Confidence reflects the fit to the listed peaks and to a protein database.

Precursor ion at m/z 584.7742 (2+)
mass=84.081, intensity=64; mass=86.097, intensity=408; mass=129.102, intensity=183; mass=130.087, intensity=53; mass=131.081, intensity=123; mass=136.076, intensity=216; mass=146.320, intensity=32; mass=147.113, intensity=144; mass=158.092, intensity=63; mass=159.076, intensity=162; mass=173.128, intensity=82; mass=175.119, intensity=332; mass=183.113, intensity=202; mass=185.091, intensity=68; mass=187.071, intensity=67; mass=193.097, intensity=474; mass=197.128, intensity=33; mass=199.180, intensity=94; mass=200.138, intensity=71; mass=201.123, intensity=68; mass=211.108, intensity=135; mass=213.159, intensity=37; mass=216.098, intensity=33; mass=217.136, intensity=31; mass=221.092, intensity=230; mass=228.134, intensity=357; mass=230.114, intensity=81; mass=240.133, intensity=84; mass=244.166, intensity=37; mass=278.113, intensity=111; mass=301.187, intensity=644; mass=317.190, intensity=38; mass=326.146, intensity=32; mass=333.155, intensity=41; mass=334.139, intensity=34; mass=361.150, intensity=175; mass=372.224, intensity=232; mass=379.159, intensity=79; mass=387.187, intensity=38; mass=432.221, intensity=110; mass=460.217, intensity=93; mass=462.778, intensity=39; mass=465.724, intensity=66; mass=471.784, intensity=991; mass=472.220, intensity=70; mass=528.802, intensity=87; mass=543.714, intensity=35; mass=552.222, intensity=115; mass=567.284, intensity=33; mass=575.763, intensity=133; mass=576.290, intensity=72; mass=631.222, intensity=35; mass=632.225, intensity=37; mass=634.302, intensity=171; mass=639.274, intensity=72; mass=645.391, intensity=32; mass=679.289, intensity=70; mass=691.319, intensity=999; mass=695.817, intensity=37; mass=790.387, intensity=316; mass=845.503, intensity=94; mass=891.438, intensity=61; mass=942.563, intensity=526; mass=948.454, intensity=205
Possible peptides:
1. GYGTVGGMEAAR | 99%
PTMs: none | Formula: C48H77N15O17S | Explained intensity: 38% | Bond coverage: 7 of 11 | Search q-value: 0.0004 | Source protein: Epidermal growth factor receptor substrate 15-like 1 (PSYICH_LOCUS3983, A0A9P0GAJ0) | Protein positions: 87-98 | Neutral mass: 1167.534 Da | Residues whose order the peaks leave open: G1-Y2, G7-E9
Annotated peaks:
- y1, 175.119
- y3, 317.190
- y6, 634.302
- y7, 691.319
- y8, 790.387
- y9, 891.438
- y10, 948.454
- b2, 221.092
- b3, 278.113
- b4, 379.159
- y1-NH3, 158.092
- y8-NH3^2, 387.187
- y10-H2O^2, 465.724
- b4-H2O, 361.150
- b5-H2O, 460.217
- a2, 193.097
- p-H2O^2, 575.763
- Y immonium, 136.076

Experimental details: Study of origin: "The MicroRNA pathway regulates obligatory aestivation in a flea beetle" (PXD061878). The sample was obtained from Psylliodes chrysocephalus. Whole bodies of four females pooled, urea/thiourea extraction, chloroform/methanol precipitation, trypsin digestion in RapiGest, C18 StageTip cleanup; nano-LC reversed phase on Q Exactive HF, data-dependent top-10 HCD, label-free quantification in MaxQuant. Recorded for this sample: material: whole body, adult females (pool of 4). enzyme=trypsin. For these spectra the fragmentation method was HCD.